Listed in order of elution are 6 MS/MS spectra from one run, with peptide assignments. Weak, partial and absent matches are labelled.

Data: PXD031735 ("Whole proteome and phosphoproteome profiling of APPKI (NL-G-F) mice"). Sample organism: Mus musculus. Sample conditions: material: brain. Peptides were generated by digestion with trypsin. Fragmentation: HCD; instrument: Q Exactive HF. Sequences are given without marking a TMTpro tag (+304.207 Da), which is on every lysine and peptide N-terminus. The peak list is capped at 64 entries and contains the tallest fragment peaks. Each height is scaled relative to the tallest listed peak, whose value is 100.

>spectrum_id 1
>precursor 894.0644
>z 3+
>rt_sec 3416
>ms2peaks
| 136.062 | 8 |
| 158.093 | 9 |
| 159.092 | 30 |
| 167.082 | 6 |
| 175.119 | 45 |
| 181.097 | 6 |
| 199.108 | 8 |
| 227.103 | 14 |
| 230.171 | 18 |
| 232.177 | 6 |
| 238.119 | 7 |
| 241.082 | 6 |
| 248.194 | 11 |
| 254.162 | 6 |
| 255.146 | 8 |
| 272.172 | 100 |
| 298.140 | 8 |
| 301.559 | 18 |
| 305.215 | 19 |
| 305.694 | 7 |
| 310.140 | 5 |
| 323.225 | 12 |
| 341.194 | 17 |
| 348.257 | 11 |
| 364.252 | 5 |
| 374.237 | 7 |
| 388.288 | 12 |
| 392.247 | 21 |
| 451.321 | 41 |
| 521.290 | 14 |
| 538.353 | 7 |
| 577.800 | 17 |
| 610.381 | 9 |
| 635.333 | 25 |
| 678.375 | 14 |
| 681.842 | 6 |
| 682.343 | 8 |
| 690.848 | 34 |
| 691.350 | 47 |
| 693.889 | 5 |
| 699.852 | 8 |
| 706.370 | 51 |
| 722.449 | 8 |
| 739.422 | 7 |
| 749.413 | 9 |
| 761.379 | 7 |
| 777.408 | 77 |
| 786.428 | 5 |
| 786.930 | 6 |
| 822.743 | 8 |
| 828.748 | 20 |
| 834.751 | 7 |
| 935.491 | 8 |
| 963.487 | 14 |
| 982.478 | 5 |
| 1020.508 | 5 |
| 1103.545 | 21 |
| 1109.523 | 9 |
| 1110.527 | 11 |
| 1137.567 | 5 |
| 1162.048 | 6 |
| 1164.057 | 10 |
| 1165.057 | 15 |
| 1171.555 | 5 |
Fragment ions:
| m/z | ion |
|---|---|
| 175.119 | y1+ +R |
| 272.172 | y2+ +P |
| 298.140 | y4++ +RS(+79.97) |
| 392.247 | b1+ +S |
| 521.290 | b2+ +E |
| 635.333 | b4+ +GG |
| 706.370 | b5+ +A |
| 777.408 | b6+ +A |
| 963.487 | b7+ +W |
| 1020.508 | b8+ +G |
| 158.093 | y1-NH3+ |
| 254.162 | y2-H2O+ |
| 255.146 | y2-NH3+ |
| 341.194 | y3-H3PO4+ |
| 610.381 | y5-H3PO4+ |
| 305.694 | y5-H3PO4++ |
| 739.422 | y6-H3PO4+ |
| 577.800 | y10-H3PO4++ |
| 690.848 | y12-H3PO4++ |
| 1103.545 | b9-H3PO4+ |
| 364.252 | a1+ |
| 678.375 | a5+ |
| 749.413 | a6+ |
| 935.491 | a7+ |
| 199.108 | int. PE-CO |
| 227.103 | int. PE |
| 159.092 | imm. W |
| 305.215 | whole tag |
| 691.350 | y12-H3PO4++ isotope |
Proposed sequence: SEGGAAWGT(+79.97)PEASQEELRS(+79.97)PR as its M+1 isotope, 99%

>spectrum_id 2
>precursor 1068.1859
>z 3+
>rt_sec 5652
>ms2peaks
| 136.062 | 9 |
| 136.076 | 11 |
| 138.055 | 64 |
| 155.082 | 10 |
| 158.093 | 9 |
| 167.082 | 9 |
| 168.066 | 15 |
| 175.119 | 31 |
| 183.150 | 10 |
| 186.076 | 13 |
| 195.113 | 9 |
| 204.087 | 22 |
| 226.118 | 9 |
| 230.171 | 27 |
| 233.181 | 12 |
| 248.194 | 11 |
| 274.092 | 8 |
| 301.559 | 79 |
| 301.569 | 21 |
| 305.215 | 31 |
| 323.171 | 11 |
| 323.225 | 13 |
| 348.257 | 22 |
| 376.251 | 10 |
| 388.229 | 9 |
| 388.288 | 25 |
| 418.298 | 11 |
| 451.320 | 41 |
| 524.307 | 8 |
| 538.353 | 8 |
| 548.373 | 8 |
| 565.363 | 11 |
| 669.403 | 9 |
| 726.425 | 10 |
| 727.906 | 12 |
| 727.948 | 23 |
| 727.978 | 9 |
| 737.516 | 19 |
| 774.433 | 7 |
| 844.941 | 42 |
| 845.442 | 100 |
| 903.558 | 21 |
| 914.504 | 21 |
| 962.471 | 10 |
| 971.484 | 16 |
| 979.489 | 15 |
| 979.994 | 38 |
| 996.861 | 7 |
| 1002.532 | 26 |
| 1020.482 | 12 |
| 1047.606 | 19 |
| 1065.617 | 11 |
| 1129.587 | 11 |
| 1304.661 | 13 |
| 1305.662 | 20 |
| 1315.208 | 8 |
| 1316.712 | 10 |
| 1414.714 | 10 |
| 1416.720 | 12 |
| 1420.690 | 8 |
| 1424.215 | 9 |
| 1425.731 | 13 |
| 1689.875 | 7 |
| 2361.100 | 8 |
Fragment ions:
| m/z | ion |
|---|---|
| 175.119 | y1+ +R |
| 388.229 | y3+ +NV |
| 669.403 | y6+ +PLA |
| 726.425 | y7+ +G |
| 914.504 | y9+ +ST |
| 1304.661 | y12+ +NFE |
| 844.941 | y15++ +LRD |
| 979.489 | y18++ +GPD |
| 737.516 | b1+ +K |
| 158.093 | y1-NH3+ |
| 305.215 | whole tag |
| 845.442 | y15++ isotope |
| 979.994 | y18++ isotope |
| 1305.662 | y12+ isotope |
Proposed sequence: KS(+79.97)S(+79.97)GDGPDLRDNFESTGPLANVR as its M+2 isotope, 90%

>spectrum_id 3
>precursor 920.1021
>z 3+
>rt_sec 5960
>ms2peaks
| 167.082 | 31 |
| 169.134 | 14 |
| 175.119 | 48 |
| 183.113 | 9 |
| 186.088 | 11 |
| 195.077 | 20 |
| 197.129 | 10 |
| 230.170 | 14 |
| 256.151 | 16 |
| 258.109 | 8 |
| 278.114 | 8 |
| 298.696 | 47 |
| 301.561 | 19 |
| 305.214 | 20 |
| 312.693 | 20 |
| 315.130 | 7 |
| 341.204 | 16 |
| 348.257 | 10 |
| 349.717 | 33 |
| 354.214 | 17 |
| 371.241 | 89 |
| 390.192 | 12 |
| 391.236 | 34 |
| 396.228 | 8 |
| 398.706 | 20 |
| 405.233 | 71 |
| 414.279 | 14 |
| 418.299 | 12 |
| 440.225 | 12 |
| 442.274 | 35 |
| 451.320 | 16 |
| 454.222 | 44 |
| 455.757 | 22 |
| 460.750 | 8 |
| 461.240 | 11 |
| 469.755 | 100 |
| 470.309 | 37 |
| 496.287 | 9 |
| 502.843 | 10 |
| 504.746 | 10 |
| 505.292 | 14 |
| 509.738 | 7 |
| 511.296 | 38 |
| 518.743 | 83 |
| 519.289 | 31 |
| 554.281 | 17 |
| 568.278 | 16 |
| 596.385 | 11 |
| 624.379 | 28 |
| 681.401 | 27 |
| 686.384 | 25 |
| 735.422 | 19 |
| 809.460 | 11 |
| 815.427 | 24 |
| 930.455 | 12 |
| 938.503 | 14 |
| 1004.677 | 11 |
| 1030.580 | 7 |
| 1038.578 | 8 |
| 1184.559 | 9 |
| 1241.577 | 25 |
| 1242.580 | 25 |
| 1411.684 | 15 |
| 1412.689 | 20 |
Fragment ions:
| m/z | ion |
|---|---|
| 175.119 | y1+ +R |
| 371.241 | y3+ +PV |
| 470.309 | y4+ +V |
| 686.384 | y6+ +SE |
| 815.427 | y7+ +E |
| 930.455 | y8+ +D |
| 442.274 | b1+ +H |
| 390.192 | b4++ +S(+79.97)LG |
| 454.222 | b5++ +Q |
| 518.743 | b6++ +E |
| 568.278 | b7++ +V |
| 354.214 | y3-NH3+ |
| 1184.559 | y11-H3PO4+ |
| 1241.577 | y12-H3PO4+ |
| 1411.684 | y14-H3PO4+ |
| 511.296 | b2-H3PO4+ |
| 256.151 | b2-H3PO4++ |
| 624.379 | b3-H3PO4+ |
| 312.693 | b3-H3PO4++ |
| 681.401 | b4-H3PO4+ |
| 341.204 | b4-H3PO4++ |
| 809.460 | b5-H3PO4+ |
| 405.233 | b5-H3PO4++ |
| 938.503 | b6-H3PO4+ |
| 469.755 | b6-H3PO4++ |
| 509.738 | b6-H2O++ |
| 519.289 | b7-H3PO4++ |
| 414.279 | a1+ |
| 169.134 | int. VP-CO |
| 186.088 | int. GQ |
| 197.129 | int. VP |
| 258.109 | int. QE |
| 315.130 | int. GQE |
| 305.214 | whole tag |
| 1242.580 | y12-H3PO4+ isotope |
| 1412.689 | y14-H3PO4+ isotope |
Proposed sequence: HS(+79.97)LGQEVIGIGGS(+79.97)QDESEVPVR as its M+1 isotope, 99%

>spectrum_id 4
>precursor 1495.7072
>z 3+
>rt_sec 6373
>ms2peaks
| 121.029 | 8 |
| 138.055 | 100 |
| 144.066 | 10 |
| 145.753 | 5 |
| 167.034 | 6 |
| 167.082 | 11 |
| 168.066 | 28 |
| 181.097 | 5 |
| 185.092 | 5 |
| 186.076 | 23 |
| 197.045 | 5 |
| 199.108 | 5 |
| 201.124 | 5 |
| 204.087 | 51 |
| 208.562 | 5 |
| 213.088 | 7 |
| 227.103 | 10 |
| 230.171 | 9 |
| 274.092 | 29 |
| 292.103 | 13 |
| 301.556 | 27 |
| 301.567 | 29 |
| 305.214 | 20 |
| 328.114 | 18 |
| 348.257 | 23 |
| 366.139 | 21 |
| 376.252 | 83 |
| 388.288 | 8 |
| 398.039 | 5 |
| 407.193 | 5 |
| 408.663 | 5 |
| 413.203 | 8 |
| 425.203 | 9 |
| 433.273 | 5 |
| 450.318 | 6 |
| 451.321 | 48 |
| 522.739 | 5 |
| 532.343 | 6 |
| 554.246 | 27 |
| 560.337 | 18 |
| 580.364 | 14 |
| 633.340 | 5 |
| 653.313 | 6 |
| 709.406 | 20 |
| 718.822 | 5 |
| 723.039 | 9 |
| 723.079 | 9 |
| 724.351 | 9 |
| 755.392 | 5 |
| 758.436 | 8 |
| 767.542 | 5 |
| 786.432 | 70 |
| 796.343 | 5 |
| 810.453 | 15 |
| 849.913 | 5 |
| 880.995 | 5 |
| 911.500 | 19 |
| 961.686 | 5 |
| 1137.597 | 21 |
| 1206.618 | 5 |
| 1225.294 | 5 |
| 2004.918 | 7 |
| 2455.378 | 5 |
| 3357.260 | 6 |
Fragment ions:
| m/z | ion |
|---|---|
| 451.321 | y1+ +K |
| 580.364 | y2+ +E |
| 709.406 | y3+ +E |
| 810.453 | y4+ +T |
| 911.500 | y5+ +T |
| 1137.597 | y7+ +PE |
| 376.252 | b1+ +A |
| 560.337 | b3+ +PS |
| 786.432 | b5+ +PE |
| 1206.618 | y8-H3PO4+ |
| 348.257 | a1+ |
| 532.343 | a3+ |
| 758.436 | a5+ |
| 328.114 | int. PDD |
| 425.203 | int. EPPT |
| 554.246 | int. PPTEE |
| 653.313 | int. PPTEEV |
| 305.214 | whole tag |
Proposed sequence: APSPEPPTEEVAAETNSTPDDLEAQDALS(+79.97)PETTEEK as its M+1 isotope, 80% / anything else, 20%

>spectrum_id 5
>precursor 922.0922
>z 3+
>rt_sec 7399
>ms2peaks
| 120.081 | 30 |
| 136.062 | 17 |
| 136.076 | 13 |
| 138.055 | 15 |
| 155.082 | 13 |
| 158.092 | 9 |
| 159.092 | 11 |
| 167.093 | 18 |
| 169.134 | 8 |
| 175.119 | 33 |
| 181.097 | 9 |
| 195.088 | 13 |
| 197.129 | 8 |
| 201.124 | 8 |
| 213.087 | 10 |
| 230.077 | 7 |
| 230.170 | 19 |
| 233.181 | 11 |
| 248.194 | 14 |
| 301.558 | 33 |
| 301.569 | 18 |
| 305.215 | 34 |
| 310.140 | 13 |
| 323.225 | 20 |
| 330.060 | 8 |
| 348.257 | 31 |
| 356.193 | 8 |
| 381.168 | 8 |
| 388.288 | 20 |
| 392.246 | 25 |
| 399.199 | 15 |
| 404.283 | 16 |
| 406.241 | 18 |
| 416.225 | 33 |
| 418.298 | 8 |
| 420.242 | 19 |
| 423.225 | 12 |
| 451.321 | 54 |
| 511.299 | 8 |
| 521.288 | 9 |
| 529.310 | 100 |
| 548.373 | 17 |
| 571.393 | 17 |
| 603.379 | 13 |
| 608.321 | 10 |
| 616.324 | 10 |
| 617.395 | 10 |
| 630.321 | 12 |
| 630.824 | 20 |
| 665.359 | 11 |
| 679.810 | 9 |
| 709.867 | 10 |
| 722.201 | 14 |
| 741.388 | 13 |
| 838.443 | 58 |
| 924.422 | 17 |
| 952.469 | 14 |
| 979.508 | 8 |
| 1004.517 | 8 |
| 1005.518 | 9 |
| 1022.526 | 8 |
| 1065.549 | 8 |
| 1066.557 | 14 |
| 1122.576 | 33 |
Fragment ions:
| m/z | ion |
|---|---|
| 175.119 | y1+ +R |
| 416.225 | y4+ +PGS |
| 529.310 | y5+ +I |
| 741.388 | y7+ +PD |
| 838.443 | y8+ +P |
| 392.246 | b1+ +S |
| 158.092 | y1-NH3+ |
| 399.199 | y4-NH3+ |
| 511.299 | y5-H2O+ |
| 1022.526 | y10-H3PO4+ |
| 665.359 | b4-H3PO4+ |
| 952.469 | b7-H3PO4+ |
| 1065.549 | b8-H3PO4+ |
| 1122.576 | b9-H3PO4+ |
| 630.321 | b10-H3PO4++ |
| 310.140 | int. PPD |
| 381.168 | int. GHW |
| 423.225 | int. PPDI |
| 120.081 | imm. F |
| 159.092 | imm. W |
| 305.215 | whole tag |
| 630.824 | b10-H3PO4++ isotope |
| 1066.557 | b8-H3PO4+ isotope |
Proposed sequence: SFGS(+79.97)GTELGHWVTT(+79.97)PPDIPGSR as its M+2 isotope, 40% / SFGSGT(+79.97)ELGHWVTT(+79.97)PPDIPGSR as its M+2 isotope, 30% / SFGS(+79.97)GTELGHWVT(+79.97)TPPDIPGSR as its M+2 isotope, 15% / SFGSGT(+79.97)ELGHWVT(+79.97)TPPDIPGSR as its M+2 isotope, 10%
The doubt is over which residue is modified.

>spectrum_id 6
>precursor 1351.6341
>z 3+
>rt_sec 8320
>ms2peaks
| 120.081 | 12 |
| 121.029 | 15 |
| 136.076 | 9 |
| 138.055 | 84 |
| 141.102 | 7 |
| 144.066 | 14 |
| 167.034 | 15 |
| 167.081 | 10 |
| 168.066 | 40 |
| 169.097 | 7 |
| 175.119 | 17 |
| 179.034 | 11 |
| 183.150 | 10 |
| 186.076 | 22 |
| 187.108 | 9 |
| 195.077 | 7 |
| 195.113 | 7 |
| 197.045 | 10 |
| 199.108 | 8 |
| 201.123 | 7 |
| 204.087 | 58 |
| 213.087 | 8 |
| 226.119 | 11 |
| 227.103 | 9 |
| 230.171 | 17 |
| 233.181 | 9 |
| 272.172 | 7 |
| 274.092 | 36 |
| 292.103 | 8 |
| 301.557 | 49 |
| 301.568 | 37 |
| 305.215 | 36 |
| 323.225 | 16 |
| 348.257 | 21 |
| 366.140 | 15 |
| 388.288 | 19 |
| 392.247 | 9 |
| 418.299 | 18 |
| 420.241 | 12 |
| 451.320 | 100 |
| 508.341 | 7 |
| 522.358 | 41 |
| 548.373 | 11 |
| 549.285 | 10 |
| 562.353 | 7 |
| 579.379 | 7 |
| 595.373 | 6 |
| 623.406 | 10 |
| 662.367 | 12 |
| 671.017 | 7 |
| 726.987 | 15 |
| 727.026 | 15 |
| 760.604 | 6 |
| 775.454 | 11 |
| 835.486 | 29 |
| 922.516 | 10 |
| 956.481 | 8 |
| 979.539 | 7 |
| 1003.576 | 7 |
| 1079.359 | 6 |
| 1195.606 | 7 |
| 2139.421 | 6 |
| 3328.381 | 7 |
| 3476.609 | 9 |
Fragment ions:
| m/z | ion |
|---|---|
| 451.320 | y1+ +K |
| 522.358 | y2+ +A |
| 623.406 | y3+ +T |
| 835.486 | y5+ +PD |
| 922.516 | y6+ +S |
| 420.241 | b1+ +D |
| 549.285 | b2+ +E |
| 662.367 | b3+ +L |
| 775.454 | b4+ +L |
| 979.539 | b6+ +GF |
| 1003.576 | y7-H2O+ |
| 392.247 | a1+ |
| 366.140 | int. S(+79.97)VV |
| 120.081 | imm. F |
| 305.215 | whole tag |
Proposed sequence: DELLGFTDQSFS(+79.97)PEDAESLSVLS(+79.97)VVSPDTAK as its M+1 isotope, 15% / DELLGFTDQSFS(+79.97)PEDAESLSVLSVVS(+79.97)PDTAK as its M+1 isotope, 10% / DELLGFTDQS(+79.97)FSPEDAESLSVLS(+79.97)VVSPDTAK as its M+1 isotope, 10% / DELLGFTDQS(+79.97)FS(+79.97)PEDAESLSVLSVVSPDTAK as its M+1 isotope, 5% / anything else, 60%
The doubt is over which residue is modified.